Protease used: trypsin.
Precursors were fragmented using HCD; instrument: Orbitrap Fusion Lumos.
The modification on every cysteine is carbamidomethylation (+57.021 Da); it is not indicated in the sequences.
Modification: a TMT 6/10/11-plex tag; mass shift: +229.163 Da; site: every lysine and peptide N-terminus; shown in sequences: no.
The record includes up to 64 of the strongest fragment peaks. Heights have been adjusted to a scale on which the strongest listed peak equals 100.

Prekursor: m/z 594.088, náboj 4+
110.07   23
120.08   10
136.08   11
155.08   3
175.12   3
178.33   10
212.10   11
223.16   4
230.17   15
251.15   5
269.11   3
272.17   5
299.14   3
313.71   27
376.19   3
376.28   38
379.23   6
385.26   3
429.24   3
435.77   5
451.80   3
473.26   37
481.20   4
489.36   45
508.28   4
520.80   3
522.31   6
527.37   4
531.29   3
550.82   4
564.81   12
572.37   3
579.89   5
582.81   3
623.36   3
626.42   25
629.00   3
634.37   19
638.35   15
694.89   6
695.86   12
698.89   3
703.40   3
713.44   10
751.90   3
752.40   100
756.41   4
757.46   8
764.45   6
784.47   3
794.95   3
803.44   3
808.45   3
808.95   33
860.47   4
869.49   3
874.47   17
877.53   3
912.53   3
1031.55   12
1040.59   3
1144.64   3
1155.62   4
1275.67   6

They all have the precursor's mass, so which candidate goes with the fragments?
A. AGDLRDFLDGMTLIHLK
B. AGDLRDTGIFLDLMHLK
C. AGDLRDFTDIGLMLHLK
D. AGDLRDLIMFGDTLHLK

The answer is AGDLRDTGIFLDLMHLK, option B.

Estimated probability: 99%
Fragment ions:
Imm-H 110.07
Imm-F 120.08
int. HL-CO 223.16
tag ion 230.17
int. HL 251.15
int. MH 269.11
y3^2 313.71
int. FLD 376.19
y1 376.28
y4^2 379.23
b6^2 429.24
y5^2 435.77
b3 473.26
y2 489.36
b8^2 508.28
b9^2 564.81
y8^2 623.36
y3 626.42
b15^3 629.00
y14^3 634.37
b10^2 638.35
b11^2 694.89
b12^2 752.40
y4 757.46
b13^2 808.95
b14^2 874.47